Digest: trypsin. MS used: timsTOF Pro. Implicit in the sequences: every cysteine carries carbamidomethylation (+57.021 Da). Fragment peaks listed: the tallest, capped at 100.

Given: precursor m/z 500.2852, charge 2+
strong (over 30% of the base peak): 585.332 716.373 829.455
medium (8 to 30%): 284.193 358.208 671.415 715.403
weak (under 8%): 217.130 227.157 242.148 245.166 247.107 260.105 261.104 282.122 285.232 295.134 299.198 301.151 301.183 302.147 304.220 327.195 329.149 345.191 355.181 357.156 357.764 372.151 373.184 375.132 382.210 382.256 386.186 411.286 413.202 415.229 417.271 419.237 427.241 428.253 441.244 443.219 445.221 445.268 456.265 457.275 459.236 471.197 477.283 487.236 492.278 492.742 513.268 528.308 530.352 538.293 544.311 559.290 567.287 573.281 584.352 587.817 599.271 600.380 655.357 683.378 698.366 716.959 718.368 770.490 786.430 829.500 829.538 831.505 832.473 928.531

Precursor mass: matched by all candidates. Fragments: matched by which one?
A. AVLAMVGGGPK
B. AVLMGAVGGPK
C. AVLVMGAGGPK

B, namely AVLMGAVGGPK.

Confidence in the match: 99%
Annotated peaks: 260.105 -> internal MGA; 284.193 -> b3; 301.183 -> y3; 358.208 -> y4; 415.229 -> y9^2; 457.275 -> y5; 528.308 -> y6; 585.332 -> y7; 716.373 -> y8; 829.455 -> y9; 928.531 -> y10